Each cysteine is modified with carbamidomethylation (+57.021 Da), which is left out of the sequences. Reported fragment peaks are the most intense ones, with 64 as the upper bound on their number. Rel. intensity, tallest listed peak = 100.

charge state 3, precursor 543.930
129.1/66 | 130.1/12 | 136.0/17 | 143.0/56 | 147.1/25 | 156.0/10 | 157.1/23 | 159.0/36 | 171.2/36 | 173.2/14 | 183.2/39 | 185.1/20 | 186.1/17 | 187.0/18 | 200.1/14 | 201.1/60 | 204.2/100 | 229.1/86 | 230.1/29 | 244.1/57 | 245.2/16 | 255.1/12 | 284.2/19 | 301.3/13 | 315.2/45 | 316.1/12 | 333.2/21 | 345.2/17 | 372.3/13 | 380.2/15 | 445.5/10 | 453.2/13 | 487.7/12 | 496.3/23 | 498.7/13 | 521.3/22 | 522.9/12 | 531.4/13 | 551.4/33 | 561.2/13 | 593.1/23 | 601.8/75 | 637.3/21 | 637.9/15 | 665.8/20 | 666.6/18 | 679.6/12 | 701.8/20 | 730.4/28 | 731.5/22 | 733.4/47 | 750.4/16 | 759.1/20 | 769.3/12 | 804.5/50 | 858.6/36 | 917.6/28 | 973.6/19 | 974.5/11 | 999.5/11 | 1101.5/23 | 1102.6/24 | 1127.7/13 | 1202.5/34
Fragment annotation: y2 at 204.2, b2 at 229.1, y11^2 at 601.8, y1-H2O at 129.1, a2 at 201.1, b15-H2O^2 at 733.4, y3-H2O at 315.2, y7 at 858.6, y11 at 1202.5, y10^2 at 551.4, y6 at 730.4, y1 at 147.1, y4 at 496.3, y10 at 1101.5, y12^2 at 637.3, y3 at 333.2, y13^2 at 665.8, y15^2 at 759.1, imm. Y at 136.0, y9^2 at 522.9
Best candidate: LDAGATGADKSFYEGK (high)
Modified residues: none
Molecular formula: C71H108N18O26
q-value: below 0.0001
Neutral mass: 1628.768 Da
Order not fixed by the main ion series: A8-D9, S11-F12

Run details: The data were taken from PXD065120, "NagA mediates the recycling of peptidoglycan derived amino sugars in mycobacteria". The material is from Mycolicibacterium smegmatis. Experimental condition: material: whole cells; medium: Middlebrook 7H9; time: mid-exponential phase (OD600 0.8); genotype: wild type. Protease: trypsin. Measured on Orbitrap Fusion. Fragment m/z values are accurate only to about 0.5.